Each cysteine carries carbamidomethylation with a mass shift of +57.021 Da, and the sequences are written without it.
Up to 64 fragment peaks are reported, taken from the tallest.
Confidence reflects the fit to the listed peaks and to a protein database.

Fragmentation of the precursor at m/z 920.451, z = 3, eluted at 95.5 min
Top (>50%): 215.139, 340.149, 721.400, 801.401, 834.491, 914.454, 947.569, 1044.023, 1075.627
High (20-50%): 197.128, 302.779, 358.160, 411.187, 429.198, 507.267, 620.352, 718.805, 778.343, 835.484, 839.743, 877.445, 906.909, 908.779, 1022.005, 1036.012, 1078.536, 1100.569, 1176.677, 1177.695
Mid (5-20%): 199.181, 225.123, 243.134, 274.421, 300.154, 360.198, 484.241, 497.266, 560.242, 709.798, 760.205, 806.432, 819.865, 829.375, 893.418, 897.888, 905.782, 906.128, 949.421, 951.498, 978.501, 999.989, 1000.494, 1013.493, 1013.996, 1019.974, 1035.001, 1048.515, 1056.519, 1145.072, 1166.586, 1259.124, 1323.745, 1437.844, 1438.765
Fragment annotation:
  360.198 y_3 +ANR
  507.267 y_4 +F
  620.352 y_5 +L
  721.400 y_6 +T
  834.491 y_7 +L
  947.569 y_8 +L
  1075.627 y_9 +Q
  1176.677 y_10 +T
  1323.745 y_11 +F
  1044.023 y_19^2
  1100.569 y_20^2 +L
  801.401 y_22^3 +AM
  1259.124 y_23^2 +D
  839.743 y_23^3
  243.134 b_2 +EL
  358.160 b_3 +D
  429.198 b_4 +A
  560.242 b_5 +M
  1035.001 y_19-H2O^2
  225.123 b_2-H2O
  340.149 b_3-H2O
  411.187 b_4-H2O
  215.139 a_2
  914.454 precursor-H2O^3
  300.154 internal-LDA
Likeliest peptide: ELDAMLGEASGPINFTQLLTLFANR with a calcium ion in place of two protons (+37.947 Da); the site is not settled
Confidence: good
Precursor neutral mass: 2758.331 Da

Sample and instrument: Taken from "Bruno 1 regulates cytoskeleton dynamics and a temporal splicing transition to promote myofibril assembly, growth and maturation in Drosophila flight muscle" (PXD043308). The sample comes from Drosophila melanogaster. Sample details: material: flight muscle. Protein cleavage by trypsin. Run on Q Exactive HF, fragmented with HCD.